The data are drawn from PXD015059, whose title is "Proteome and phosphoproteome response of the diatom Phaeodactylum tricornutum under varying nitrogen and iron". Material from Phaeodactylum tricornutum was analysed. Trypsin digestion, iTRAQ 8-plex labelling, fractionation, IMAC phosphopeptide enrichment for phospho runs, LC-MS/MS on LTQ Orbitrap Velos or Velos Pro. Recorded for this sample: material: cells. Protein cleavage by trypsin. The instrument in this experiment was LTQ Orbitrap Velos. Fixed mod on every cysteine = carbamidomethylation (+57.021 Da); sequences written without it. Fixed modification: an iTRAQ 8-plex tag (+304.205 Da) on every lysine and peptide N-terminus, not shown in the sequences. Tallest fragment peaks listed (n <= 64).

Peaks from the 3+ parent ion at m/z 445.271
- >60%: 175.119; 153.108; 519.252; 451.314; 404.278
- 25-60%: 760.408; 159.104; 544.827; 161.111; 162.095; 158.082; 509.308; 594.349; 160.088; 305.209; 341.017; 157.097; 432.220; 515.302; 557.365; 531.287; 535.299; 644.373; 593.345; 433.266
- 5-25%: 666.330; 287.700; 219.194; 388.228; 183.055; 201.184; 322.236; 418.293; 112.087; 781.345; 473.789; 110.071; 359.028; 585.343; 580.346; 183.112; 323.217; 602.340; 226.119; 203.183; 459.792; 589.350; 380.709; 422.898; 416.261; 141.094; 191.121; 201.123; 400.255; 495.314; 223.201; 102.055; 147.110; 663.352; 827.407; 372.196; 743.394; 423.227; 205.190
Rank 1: LRPQFAAAR, 99%
Elemental formula: C53[13C]7H100N19[15N]O14
Cleavages seen: 8 of 8
Protein match: Ribosomal RNA methyltransferase FtsJ domain-containing protein (PTTT1_LOCUS32778, A0A8J9TR88)
Location: 223-231
Protein's organism: Phaeodactylum tricornutum
Neutral mass: 1332.791 Da
Order taken from the database: none
Identified fragments: 112.09 (immonium R-NH3); 175.12 (y1); 287.70 (b2 2+); 305.21 (whole tag); 372.20 (y7-NH3 2+); 380.71 (y7 2+); 388.23 (y4); 400.26 (b4 2+); 418.29 (b1); 473.79 (b5 2+); 509.31 (b6 2+); 535.30 (y5); 544.83 (b7 2+); 557.37 (b2-NH3); 580.35 (b8 2+); 663.35 (y6); 760.41 (y7)